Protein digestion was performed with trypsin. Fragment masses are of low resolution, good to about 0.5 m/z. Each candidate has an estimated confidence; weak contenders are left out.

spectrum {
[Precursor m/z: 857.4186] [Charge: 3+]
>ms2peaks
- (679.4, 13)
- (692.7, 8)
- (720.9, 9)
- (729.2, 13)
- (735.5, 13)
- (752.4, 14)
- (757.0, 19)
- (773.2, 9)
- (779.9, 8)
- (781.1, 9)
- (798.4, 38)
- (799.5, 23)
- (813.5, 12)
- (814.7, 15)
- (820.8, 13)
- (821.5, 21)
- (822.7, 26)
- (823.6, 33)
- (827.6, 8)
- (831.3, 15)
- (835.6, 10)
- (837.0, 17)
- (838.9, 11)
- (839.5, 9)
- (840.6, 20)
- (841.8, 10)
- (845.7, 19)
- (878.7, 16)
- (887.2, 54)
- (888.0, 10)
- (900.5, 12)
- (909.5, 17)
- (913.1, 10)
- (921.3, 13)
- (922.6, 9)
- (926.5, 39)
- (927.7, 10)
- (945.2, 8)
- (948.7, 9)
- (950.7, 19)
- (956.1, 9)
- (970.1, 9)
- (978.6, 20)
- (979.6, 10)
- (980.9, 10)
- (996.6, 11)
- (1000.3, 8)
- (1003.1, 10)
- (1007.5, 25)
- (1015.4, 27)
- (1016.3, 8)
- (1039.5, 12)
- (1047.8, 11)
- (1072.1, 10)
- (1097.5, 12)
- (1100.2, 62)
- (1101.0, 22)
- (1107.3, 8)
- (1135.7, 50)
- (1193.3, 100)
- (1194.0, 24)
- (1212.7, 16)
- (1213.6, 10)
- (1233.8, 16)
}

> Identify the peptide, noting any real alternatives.
1. NADAGELTELVRDFLQPDEFYK (prob. 0.99)

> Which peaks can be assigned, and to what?
y20++ (1193.3), y18++ (1100.2), b16++ (887.2), y19++ (1135.7), y7 (926.5), y6 (798.4), y6 isotope (799.5), y15++ (950.7), b21++ (1212.7), y8 (1039.5), y13++ (835.6), y7 isotope (927.7)

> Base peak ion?
Identity of m/z 1193.3: y20++ - the last 20 residues (DAGELTELVRDFLQPDEFYK), charge 2+.